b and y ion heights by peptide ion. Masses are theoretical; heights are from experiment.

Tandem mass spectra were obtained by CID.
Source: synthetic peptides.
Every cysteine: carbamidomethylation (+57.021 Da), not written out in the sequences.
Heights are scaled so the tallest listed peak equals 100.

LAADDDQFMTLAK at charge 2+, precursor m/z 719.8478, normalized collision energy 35
218.150 : 4 (y2),
256.166 : 4 (b3),
331.234 : 9 (y3),
371.193 : 9 (b4),
432.282 : 21 (y4),
477.242 : 1 (y8++),
486.219 : 8 (b5),
563.322 : 20 (y5),
592.269 : 9 (y10++),
601.246 : 8 (b6),
627.787 : 70 (y11++),
663.306 : 23 (y12++),
710.391 : 100 (y6),
729.305 : 3 (b7),
838.449 : 17 (y7),
876.373 : 7 (b8),
953.476 : 20 (y8),
1007.414 : 8 (b9),
1068.503 : 24 (y9),
1108.462 : 9 (b10),
1183.530 : 28 (y10),
1221.546 : 4 (b11),
1254.567 : 36 (y11),
1292.583 : 8 (b12),
1325.604 : 2 (y12)

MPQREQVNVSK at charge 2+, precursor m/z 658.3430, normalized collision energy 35
229.101 : 1 (b2),
234.145 : 40 (y2),
321.655 : 1 (b5++),
333.213 : 13 (y3),
357.159 : 2 (b3),
402.217 : 1 (y7++),
435.219 : 6 (b7++),
447.256 : 31 (y4),
480.267 : 3 (y8++),
492.240 : 19 (b8++),
513.260 : 10 (b4),
541.774 : 17 (b9++),
546.325 : 13 (y5),
585.290 : 20 (b10++),
592.823 : 43 (y10++),
642.303 : 25 (b5),
674.383 : 5 (y6),
770.361 : 25 (b6),
803.426 : 9 (y7),
869.430 : 45 (b7),
959.527 : 12 (y8),
983.473 : 37 (b8),
1082.541 : 100 (b9),
1087.585 : 16 (y9),
1169.573 : 37 (b10),
1184.638 : 3 (y10)

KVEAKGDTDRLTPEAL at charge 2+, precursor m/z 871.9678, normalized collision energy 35
332.182 : 1 (y3),
357.213 : 6 (b3),
415.224 : 2 (b8++),
428.250 : 10 (b4),
429.234 : 35 (y4),
457.751 : 1 (y8++),
508.275 : 2 (y9++),
530.282 : 6 (y5),
556.345 : 27 (b5),
594.299 : 2 (y11++),
607.330 : 3 (b11++),
613.367 : 5 (b6),
643.366 : 6 (y6),
657.854 : 16 (b12++),
693.865 : 6 (y13++),
706.381 : 12 (b13++),
728.394 : 29 (b7),
758.386 : 29 (y14++),
770.902 : 40 (b14++),
799.467 : 34 (y7),
806.420 : 100 (b15++),
807.920 : 29 (y15++),
829.441 : 5 (b8),
914.494 : 5 (y8),
944.468 : 21 (b9),
1015.542 : 39 (y9),
1100.569 : 5 (b10),
1130.569 : 10 (y10),
1187.590 : 80 (y11),
1213.654 : 10 (b11),
1314.701 : 38 (b12),
1315.685 : 34 (y12),
1386.722 : 22 (y13),
1515.765 : 6 (y14),
1540.797 : 1 (b14),
1614.833 : 3 (y15)

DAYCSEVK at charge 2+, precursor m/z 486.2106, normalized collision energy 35
147.113 : 8 (y1),
187.071 : 23 (b2),
246.181 : 11 (y2),
311.647 : 2 (y5++),
350.135 : 18 (b3),
375.224 : 6 (y3),
393.179 : 100 (y6++),
428.697 : 5 (y7++),
462.256 : 27 (y4),
510.165 : 7 (b4),
597.197 : 2 (b5),
622.286 : 74 (y5),
726.240 : 6 (b6),
785.350 : 98 (y6),
825.308 : 17 (b7),
856.387 : 1 (y7)

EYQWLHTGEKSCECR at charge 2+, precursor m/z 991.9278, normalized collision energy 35
293.113 : 1 (b2),
335.150 : 11 (y2),
421.172 : 12 (b3),
479.725 : 1 (b7++),
508.235 : 1 (b8++),
513.211 : 2 (y8++),
563.734 : 6 (y9++),
607.251 : 7 (b4),
632.264 : 8 (y10++),
680.320 : 7 (b11++),
688.806 : 8 (y11++),
711.255 : 31 (y5),
720.335 : 8 (b5),
760.335 : 2 (b12++),
781.846 : 15 (y12++),
824.857 : 3 (b13++),
839.350 : 43 (y6),
845.875 : 14 (y13++),
857.394 : 32 (b6),
904.872 : 2 (b14++),
927.406 : 100 (y14++),
958.442 : 28 (b7),
1025.414 : 46 (y8),
1126.462 : 56 (y9),
1144.506 : 19 (b9),
1263.521 : 80 (y10),
1272.601 : 10 (b10),
1359.633 : 4 (b11),
1376.604 : 25 (y11),
1519.663 : 6 (b12),
1562.684 : 9 (y12),
1648.706 : 12 (b13),
1853.806 : 1 (y14)

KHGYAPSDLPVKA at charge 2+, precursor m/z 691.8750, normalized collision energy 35
218.150 : 2 (y2),
266.161 : 2 (b2),
317.218 : 1 (y3),
323.183 : 1 (b3),
365.211 : 1 (y7++),
371.188 : 1 (b7++),
414.271 : 6 (y4),
428.701 : 1 (b8++),
449.256 : 1 (y9++),
485.243 : 1 (b9++),
486.246 : 2 (b4),
527.355 : 20 (y5),
533.769 : 4 (b10++),
557.283 : 4 (b5),
559.298 : 2 (y11++),
583.304 : 4 (b11++),
627.828 : 100 (y12++),
642.382 : 1 (y6),
647.351 : 6 (b12++),
654.336 : 1 (b6),
729.414 : 2 (y7),
741.368 : 1 (b7),
826.467 : 9 (y8),
856.395 : 17 (b8),
897.504 : 5 (y9),
969.479 : 12 (b9),
1060.567 : 3 (y10),
1066.532 : 1 (b10),
1117.589 : 15 (y11),
1165.600 : 10 (b11),
1254.648 : 2 (y12)

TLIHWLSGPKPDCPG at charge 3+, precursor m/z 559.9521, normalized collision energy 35
173.092 : 6 (y2),
215.139 : 1 (b2),
233.145 : 1 (b4++),
326.184 : 1 (b5++),
328.223 : 1 (b3),
333.123 : 1 (y3),
337.152 : 1 (y6++),
382.726 : 1 (b6++),
385.679 : 1 (y7++),
414.189 : 1 (y8++),
426.242 : 1 (b7++),
448.150 : 1 (y4),
454.753 : 1 (b8++),
465.282 : 1 (b4),
514.247 : 1 (y10++),
545.202 : 1 (y5),
567.327 : 1 (b10++),
607.287 : 1 (y11++),
615.853 : 1 (b11++),
651.361 : 1 (b5),
673.297 : 2 (y6),
673.367 : 2 (b12++),
732.359 : 2 (y13++),
753.382 : 100 (b13++),
764.445 : 4 (b6),
770.350 : 1 (y7),
801.909 : 1 (b14++),
827.372 : 1 (y8),
851.477 : 2 (b7),
908.499 : 1 (b8),
914.404 : 1 (y9),
1005.552 : 1 (b9),
1027.488 : 1 (y10),
1133.647 : 1 (b10),
1230.699 : 1 (b11),
1345.726 : 1 (b12)

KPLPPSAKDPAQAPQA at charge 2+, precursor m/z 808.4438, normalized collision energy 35
226.155 : 2 (b2),
315.166 : 60 (y3),
339.239 : 15 (b3),
386.203 : 16 (y4),
410.258 : 1 (b8++),
436.292 : 2 (b4),
463.241 : 2 (y9++),
514.262 : 5 (y5),
516.298 : 1 (b10++),
533.345 : 1 (b5),
542.275 : 1 (y11++),
585.299 : 1 (y6),
590.801 : 2 (y12++),
615.846 : 4 (b12++),
620.377 : 3 (b6),
639.328 : 80 (y13++),
651.364 : 32 (b13++),
682.352 : 41 (y7),
691.414 : 9 (b7),
695.870 : 11 (y14++),
699.891 : 19 (b14++),
744.396 : 7 (y15++),
763.920 : 63 (b15++),
797.379 : 4 (y8),
819.509 : 7 (b8),
925.474 : 4 (y9),
934.536 : 48 (b9),
996.511 : 3 (y10),
1031.588 : 3 (b10),
1083.543 : 4 (y11),
1102.625 : 12 (b11),
1180.596 : 9 (y12),
1230.684 : 35 (b12),
1277.648 : 53 (y13),
1301.721 : 100 (b13),
1390.733 : 7 (y14),
1398.774 : 1 (b14),
1487.785 : 1 (y15)